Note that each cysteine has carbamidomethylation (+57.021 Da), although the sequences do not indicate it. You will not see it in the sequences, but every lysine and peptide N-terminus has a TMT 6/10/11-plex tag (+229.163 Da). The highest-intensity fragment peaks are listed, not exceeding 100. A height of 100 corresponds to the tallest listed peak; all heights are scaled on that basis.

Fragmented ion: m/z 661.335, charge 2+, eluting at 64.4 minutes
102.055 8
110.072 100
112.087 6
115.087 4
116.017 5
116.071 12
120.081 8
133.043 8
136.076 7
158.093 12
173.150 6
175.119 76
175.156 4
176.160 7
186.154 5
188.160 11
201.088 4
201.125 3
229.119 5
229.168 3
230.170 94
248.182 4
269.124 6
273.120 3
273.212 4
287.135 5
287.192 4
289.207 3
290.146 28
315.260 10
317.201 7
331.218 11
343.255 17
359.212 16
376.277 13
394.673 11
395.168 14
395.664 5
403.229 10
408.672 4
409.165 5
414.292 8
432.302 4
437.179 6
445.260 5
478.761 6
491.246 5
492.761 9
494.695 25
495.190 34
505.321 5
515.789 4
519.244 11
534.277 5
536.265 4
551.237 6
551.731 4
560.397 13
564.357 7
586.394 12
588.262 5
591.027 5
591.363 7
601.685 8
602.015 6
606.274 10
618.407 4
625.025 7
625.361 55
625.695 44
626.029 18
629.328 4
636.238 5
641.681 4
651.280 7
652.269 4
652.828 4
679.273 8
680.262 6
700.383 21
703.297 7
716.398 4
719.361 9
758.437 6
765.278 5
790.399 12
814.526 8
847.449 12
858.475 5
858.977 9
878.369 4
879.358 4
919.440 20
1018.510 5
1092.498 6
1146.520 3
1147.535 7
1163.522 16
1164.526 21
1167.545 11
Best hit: SQ[+0.9840]CLAEVER (prob. 0.98)
Monoisotopic mass: 1320.6547 Da; Intensity explained: 27%; Protein match: Albumin (ALB, P49822); Taxon: Canis lupus; Neutral mass: 1320.655 Da
Ions assigned: 102.055 = E immonium, 112.087 = R-NH3 immonium, 133.043 = C(cam) immonium, 158.093 = y1-NH3, 175.119 = y1, 230.170 = intact tag, 287.135 = y2-NH3, 289.207 = a1, 317.201 = b1, 403.229 = y3, 588.262 = b3-H2O, 606.274 = b3, 652.828 = precursor-NH3++, 716.398 = y6, 719.361 = b4, 790.399 = b5, 919.440 = b6, 1018.510 = b7, 1147.535 = b8

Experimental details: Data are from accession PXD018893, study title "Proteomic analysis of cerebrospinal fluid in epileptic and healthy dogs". Organism of origin: Canis lupus familiaris. The sample: material: cerebrospinal fluid. The proteins underwent trypsin digestion. Spectra from Q Exactive Plus.